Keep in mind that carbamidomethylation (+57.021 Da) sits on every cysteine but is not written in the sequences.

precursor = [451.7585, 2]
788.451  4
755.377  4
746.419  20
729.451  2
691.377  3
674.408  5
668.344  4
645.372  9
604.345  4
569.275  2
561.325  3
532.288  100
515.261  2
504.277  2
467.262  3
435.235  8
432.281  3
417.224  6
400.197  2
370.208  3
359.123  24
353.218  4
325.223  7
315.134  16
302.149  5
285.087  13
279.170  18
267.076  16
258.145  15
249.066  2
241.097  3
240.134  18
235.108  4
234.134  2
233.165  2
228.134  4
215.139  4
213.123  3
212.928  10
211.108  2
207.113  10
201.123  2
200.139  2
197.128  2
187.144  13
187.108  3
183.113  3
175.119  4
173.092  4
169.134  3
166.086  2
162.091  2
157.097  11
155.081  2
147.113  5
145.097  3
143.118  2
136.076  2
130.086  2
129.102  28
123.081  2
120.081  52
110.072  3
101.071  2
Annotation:
  129.102 a2
  136.076 immonium Y
  157.097 b2
  183.113 int VT-H2O
  187.144 int TI-CO
  197.128 int TI-H2O
  201.123 int VT
  215.139 int TI
  240.134 b3-H2O
  258.145 b3
  353.218 b4-H2O
  417.224 y3-H2O
  435.235 y3
  515.261 y4-NH3
  532.288 y4
  645.372 y5
  746.419 y6
Interpretation: GVTIPYRP
ID confidence: good
Molecular formula: C42H67N11O11
Monoisotopic mass: 901.5022 Da
Precursor mass error: +0.3 ppm
Backbone bonds with an ion: 4 of 7
Measured neutral mass: 901.502 Da

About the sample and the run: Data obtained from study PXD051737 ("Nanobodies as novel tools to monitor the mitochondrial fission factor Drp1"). The material is from Homo sapiens. Proteolysis was carried out with trypsin. Instrument for these spectra: Q Exactive HF. Fragment m/z values are singly charged equivalents where a charge could be assigned, and as recorded otherwise.